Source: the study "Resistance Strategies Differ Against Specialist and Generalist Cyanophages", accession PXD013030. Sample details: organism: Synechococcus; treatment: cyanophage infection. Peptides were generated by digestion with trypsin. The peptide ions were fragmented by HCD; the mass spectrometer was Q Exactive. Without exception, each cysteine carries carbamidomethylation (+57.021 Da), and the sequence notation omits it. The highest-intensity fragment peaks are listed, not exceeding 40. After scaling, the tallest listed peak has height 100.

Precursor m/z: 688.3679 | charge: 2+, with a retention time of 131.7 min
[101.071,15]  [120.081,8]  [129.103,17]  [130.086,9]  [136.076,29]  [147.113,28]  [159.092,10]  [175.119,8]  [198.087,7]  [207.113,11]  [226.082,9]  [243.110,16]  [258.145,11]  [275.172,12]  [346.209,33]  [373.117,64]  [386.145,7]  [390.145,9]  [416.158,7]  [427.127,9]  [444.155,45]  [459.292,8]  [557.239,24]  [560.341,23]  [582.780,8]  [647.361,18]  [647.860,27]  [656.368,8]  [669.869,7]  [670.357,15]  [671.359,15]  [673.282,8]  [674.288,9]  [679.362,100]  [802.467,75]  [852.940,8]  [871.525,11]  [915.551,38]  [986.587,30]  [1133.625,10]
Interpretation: QNM[+15.9949]ALLETIAQK
How sure: 0.99
Formula: C58H102N16O20S
Monoisotopic mass: 1374.7177 Da
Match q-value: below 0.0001
Precursor neutral mass: 1374.721 Da
Stretches of unproven order: Q1-N2, L6-E7
Peak annotations: y(1) = 147.11 | y(2) = 275.17 | y(3) = 346.21 | y(4) = 459.29 | y(5) = 560.34 | y(7) = 802.47 | y(8) = 915.55 | y(9) = 986.59 | y(10) = 1133.63 | b(2) = 243.11 | b(3) = 390.15 | y(1)-H2O = 129.10 | y(1)-NH3 = 130.09 | y(2)-NH3 = 258.15 | b(2)-NH3 = 226.08 | b(3)-NH3 = 373.12 | b(4)-NH3 = 444.16 | b(5)-NH3 = 557.24 | a(1) = 101.07 | precursor-CH4SO 2+ = 656.37 | precursor-H2O 2+ = 679.36